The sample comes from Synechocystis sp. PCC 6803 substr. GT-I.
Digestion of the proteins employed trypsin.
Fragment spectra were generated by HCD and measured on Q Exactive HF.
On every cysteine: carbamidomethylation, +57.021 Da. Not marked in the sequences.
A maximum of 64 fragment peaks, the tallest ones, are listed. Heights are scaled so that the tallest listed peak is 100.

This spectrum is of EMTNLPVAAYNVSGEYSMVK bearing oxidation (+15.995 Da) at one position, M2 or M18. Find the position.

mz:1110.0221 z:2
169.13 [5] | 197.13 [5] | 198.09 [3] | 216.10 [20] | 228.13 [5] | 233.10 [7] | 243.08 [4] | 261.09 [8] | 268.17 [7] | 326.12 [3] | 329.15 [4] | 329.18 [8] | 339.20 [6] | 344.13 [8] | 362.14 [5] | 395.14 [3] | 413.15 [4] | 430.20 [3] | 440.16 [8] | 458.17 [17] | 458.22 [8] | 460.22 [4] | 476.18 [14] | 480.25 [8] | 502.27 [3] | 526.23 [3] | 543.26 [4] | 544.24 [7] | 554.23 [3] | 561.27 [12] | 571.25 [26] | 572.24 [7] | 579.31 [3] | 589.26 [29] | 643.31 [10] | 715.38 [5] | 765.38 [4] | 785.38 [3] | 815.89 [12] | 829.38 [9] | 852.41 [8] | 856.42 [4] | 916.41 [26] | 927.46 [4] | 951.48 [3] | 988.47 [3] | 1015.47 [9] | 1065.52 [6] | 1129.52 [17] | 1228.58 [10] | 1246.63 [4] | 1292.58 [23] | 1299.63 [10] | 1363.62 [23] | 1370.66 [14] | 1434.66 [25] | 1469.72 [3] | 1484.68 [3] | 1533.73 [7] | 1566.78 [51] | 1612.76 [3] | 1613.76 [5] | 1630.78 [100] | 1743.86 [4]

EMTNLPVAAYNVSGEYSM(+15.99)VK, modified at M18. The observation of b5 at 589.26, y8 at 916.41 and y15 at 1630.78 is consistent with M18 and inconsistent with M2.

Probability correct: 0.99
Peak identities: internal PV-CO (169.13) | internal PV (197.13) | internal TN-H2O (198.09) | internal TN (216.10) | internal NL (228.13) | a2 (233.10) | b2-H2O (243.08) | b2 (261.09) | internal PVA (268.17) | internal TNL (329.18) | internal PVAA (339.20) | b3-H2O (344.13) | b3 (362.14) | b4-H2O (458.17) | internal MTNL (460.22) | b4 (476.18) | y4 (480.25) | internal PVAAY (502.27) | a5 (561.27) | b5-H2O (571.25) | b5-NH3 (572.24) | y5-CH4SO (579.31) | b5 (589.26) | y5 (643.31) | y7-CH4SO (765.38) | b7 (785.38) | y15++ (815.89) | y7 (829.38) | y8-CH4SO (852.41) | b8 (856.42) | y8 (916.41) | b9 (927.46) | y9-CH4SO (951.48) | y9 (1015.47) | y10-CH4SO (1065.52) | y10 (1129.52) | y11-CH4SO (1228.58) | y11 (1292.58) | y12-CH4SO (1299.63) | y12 (1363.62) | y13-CH4SO (1370.66) | y13 (1434.66) | y14-CH4SO (1469.72) | y14 (1533.73) | y15-CH4SO (1566.78) | y15-H2O (1612.76) | y15-NH3 (1613.76) | y15 (1630.78) | y16 (1743.86)